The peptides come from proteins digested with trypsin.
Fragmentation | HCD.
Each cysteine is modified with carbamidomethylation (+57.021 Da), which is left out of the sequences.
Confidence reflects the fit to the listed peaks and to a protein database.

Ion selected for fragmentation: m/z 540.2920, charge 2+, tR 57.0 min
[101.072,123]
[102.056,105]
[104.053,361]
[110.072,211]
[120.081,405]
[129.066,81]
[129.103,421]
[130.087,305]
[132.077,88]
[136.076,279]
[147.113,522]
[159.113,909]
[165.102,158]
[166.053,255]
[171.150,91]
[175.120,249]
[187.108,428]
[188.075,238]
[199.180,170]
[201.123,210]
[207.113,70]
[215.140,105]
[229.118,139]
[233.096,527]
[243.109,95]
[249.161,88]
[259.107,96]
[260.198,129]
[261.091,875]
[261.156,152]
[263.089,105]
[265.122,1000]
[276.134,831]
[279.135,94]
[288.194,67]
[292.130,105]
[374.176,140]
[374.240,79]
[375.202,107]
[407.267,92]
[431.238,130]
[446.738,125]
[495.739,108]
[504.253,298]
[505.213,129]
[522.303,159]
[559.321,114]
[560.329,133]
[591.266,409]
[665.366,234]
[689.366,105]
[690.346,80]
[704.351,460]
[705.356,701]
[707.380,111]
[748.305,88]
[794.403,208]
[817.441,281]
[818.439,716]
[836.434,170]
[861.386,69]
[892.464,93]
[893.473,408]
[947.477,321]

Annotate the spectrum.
{"147.11": "y(1) +K", "261.16": "y(2) +N", "374.24": "y(3) +L", "665.37": "y(5) +YQ", "794.40": "y(6) +E", "893.47": "y(7) +V", "187.11": "b(2) +SV", "129.10": "y(1)-H2O", "130.09": "y(1)-NH3", "159.11": "a(2)", "101.07": "imm. Q", "102.06": "imm. E", "136.08": "imm. Y"}

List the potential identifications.
SVVEYQLNK
Probability correct: 99%

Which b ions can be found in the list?
b2.

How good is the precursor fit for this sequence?
Referenced to the computed m/z of 540.2902, the error is +3.3 ppm.

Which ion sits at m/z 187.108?
The peak at m/z 187.108 is b(2): the first 2 residues (SV), charge 1+.